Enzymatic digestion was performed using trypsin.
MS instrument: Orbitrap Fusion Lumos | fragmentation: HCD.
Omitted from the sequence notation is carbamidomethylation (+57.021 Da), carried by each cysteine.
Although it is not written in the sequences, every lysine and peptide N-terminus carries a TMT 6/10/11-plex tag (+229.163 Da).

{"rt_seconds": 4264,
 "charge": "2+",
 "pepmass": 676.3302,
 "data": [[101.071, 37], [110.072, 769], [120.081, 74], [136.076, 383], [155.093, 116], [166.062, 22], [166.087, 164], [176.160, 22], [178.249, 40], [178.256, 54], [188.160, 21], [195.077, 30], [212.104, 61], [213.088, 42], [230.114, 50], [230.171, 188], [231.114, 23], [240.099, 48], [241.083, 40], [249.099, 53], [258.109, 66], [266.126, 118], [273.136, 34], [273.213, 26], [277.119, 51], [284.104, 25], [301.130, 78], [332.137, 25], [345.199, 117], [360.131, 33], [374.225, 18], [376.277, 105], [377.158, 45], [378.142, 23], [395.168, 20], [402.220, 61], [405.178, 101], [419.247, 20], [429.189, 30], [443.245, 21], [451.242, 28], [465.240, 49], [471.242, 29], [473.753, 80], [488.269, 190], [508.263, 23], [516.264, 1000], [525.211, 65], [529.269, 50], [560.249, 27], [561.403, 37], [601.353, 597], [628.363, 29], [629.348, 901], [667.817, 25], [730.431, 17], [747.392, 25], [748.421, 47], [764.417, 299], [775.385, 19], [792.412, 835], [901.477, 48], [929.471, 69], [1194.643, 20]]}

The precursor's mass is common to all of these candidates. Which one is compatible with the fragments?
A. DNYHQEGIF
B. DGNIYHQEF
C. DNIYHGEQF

B

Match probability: 99%
Peak annotations:
mz,ion
101.071,imm(Q)
110.072,imm(H)
120.081,imm(F)
136.076,imm(Y)
166.087,y1
230.114,internal-QE-CO
230.171,intact tag
240.099,internal-QE-H2O
258.109,internal-QE
266.126,internal-HQ
273.136,internal-YH-CO
277.119,y2-H2O
301.130,internal-YH
345.199,b1
374.225,a2
377.158,internal-HQE-H2O
395.168,internal-HQE
402.220,b2
405.178,y3-H2O
429.189,internal-YHQ
465.240,b6++
488.269,a3
516.264,b3
529.269,b7++
560.249,y4
601.353,a4
629.348,b4
667.817,p-NH3++
764.417,a5
775.385,b5-NH3
792.412,b5
901.477,a6
929.471,b6